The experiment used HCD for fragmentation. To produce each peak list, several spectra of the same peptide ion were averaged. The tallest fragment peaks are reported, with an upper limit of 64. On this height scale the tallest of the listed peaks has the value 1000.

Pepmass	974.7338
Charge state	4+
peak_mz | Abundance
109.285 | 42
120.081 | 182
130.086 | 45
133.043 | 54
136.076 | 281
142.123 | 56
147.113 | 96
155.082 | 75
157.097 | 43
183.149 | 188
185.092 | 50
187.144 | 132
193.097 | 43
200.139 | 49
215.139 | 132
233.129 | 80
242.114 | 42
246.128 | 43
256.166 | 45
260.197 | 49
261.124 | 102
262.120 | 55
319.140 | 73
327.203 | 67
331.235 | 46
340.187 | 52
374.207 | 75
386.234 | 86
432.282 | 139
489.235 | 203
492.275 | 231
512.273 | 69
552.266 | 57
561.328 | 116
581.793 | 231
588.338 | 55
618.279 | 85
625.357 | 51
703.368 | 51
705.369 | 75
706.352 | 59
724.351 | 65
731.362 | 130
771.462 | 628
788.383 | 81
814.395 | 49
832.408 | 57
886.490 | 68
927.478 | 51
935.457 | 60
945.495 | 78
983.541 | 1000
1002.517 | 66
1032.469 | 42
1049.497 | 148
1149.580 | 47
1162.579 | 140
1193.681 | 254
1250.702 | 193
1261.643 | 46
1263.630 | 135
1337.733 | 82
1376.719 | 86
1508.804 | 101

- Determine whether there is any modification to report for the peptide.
  Yes, report carbamidomethylation on C17 and carbamidomethylation on C20.

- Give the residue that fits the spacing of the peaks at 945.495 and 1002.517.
  A residue mass of 57.021, that of glycine (G), matches the observed gap of 57.022.

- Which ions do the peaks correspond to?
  {"147.11": "y(1) +K", "260.20": "y(2) +I", "331.24": "y(3) +A", "432.28": "y(4) +T", "561.33": "y(5) +E", "771.46": "y(7) +PI", "386.23": "y(7)++", "886.49": "y(8) +D", "983.54": "y(9) +P", "492.28": "y(9)++", "1193.68": "y(11) +PL", "1250.70": "y(12) +G", "1337.73": "y(13) +S", "1508.80": "y(15) +GN", "215.14": "b(2) +LT", "588.34": "b(5) +PYL", "703.37": "b(6) +D", "832.41": "b(7) +E", "945.50": "b(8) +L", "1002.52": "b(9) +G", "1149.58": "b(10) +F", "1263.63": "b(11) +N", "1376.72": "b(12) +L", "130.09": "y(1)-NH3", "814.40": "b(7)-H2O", "927.48": "b(8)-H2O", "187.14": "a(2)", "155.08": "int GP", "157.10": "int VG", "233.13": "int PY-CO", "242.11": "int SGP", "261.12": "int PY", "262.12": "int FN", "319.14": "int GFN", "327.20": "int NLV", "340.19": "int PIE", "374.21": "int PYL", "489.24": "int PYLD", "512.27": "int PIETA", "552.27": "int PDPIE", "618.28": "int PYLDE", "625.36": "int PIETAI", "731.36": "int PYLDEL", "120.08": "immonium F", "133.04": "immonium C(cam)", "136.08": "immonium Y"}

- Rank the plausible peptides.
  LTPYLDELGFNLVGYGC[+57.0215]TTC[+57.0215]IGNSGPLPDPIETAIK (very high)

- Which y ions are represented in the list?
  y1, y2, y3, y4, y5, y7, y8, y9, y11, y12, y13 and y15.

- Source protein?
  Aconitate hydratase A (acnA, P25516), residues 485 to 520.

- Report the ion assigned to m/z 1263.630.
  The signal at m/z 1263.630 corresponds to b(11), namely the first 11 residues (LTPYLDELGFN), charge 1+.

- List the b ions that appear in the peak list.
  b2, b5, b6, b7, b8, b9, b10, b11 and b12.